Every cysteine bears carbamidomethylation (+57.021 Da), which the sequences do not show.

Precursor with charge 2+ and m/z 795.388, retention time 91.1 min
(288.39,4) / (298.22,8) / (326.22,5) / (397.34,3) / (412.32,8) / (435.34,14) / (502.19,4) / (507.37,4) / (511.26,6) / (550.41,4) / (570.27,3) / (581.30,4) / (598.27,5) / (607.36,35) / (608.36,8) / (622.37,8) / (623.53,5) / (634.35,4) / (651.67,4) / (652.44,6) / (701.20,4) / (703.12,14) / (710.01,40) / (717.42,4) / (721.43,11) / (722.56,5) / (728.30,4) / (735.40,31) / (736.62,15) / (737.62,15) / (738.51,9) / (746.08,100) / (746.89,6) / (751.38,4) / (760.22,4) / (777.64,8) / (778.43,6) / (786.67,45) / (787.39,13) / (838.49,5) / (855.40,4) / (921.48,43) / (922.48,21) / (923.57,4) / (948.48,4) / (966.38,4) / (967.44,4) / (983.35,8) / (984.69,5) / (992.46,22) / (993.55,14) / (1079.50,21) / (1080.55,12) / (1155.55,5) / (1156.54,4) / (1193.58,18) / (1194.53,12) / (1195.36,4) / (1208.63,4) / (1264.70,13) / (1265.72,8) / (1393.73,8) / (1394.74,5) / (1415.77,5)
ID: VPEANSAWQGDFIR (high, 99%)
PTMs: none
Formula: C71H104N20O22
Share of listed intensity explained: 70%
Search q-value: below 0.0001
Residues whose order the peaks leave open: F12-I13
Assigned peaks: y3 (435.34), y4 (550.41), y5 (607.36), y6 (735.40), y7 (921.48), y8 (992.46), y9 (1079.50), y10 (1193.58), y11 (1264.70), y12 (1393.73), y13^2 (746.08), b3 (326.22), b4 (397.34), b5 (511.26), b6 (598.27), b8 (855.40), b9 (983.35), b11 (1155.55), b13 (1415.77), y6-H2O (717.42), b6-NH3 (581.30), b7-NH3 (652.44), b8-NH3 (838.49), b9-NH3 (966.38), a3 (298.22), a6 (570.27), precursor-H2O^2 (786.67), y5 isotope (608.36), y7 isotope (922.48), y8 isotope (993.55), y9 isotope (1080.55), b11 isotope (1156.54), y10 isotope (1194.53), y11 isotope (1265.72), y12 isotope (1394.74)

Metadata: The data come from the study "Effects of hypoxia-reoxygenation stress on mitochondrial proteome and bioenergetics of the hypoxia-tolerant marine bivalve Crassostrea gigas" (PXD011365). The sample comes from Magallana gigas. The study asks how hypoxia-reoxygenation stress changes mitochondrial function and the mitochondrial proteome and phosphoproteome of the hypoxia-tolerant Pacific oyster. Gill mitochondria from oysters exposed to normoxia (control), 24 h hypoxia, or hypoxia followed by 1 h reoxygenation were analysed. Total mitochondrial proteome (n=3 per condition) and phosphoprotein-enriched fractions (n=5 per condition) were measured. Conditions of this sample: material: gill mitochondria; extract: phosphoprotein-enriched mitochondrial proteins. Proteolysis was carried out with trypsin. For these spectra the fragmentation method was CID. Fragments were measured at unit resolution, so match them within 0.5 m/z.